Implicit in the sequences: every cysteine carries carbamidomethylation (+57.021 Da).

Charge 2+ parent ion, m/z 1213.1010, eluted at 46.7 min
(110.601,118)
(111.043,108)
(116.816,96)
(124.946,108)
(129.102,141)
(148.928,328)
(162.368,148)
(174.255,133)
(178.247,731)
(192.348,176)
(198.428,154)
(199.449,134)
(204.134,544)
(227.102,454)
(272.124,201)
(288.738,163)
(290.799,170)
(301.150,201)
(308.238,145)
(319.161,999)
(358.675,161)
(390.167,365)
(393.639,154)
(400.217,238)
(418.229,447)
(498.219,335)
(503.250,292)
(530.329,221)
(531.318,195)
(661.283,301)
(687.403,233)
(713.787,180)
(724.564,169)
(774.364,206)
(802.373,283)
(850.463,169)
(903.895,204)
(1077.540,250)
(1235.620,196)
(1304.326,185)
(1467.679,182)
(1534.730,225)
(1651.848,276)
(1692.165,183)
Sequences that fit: {"VGDPEYISGEKDWVYGVLVN[Deamidated]GK": "strong, 90%"}
Theoretical neutral mass: 2424.1849 Da
Precursor neutral mass: 2424.187 Da
Order taken from the database: V1-D3, P4-E5, S8-V14, G16-V17, G21-K22
Interpreted peaks: 204.134 (y2); 319.161 (y3); 418.229 (y4); 531.318 (y5); 687.403 (y7); 850.463 (y8); 1077.540 (y19²⁺); 272.124 (b3); 498.219 (b5); 661.283 (b6); 774.364 (b7); 301.150 (y3-H2O); 400.217 (y4-H2O); 129.102 (a2); 390.167 (int PEY); 503.250 (int PEYI)

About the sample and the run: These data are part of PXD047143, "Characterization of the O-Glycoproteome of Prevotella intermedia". organism=Prevotella intermedia ATCC 25611 = DSM 20706. Sample details: strain: ATCC 25611. Proteins were digested with trypsin. Analysis was carried out on Orbitrap Fusion Lumos.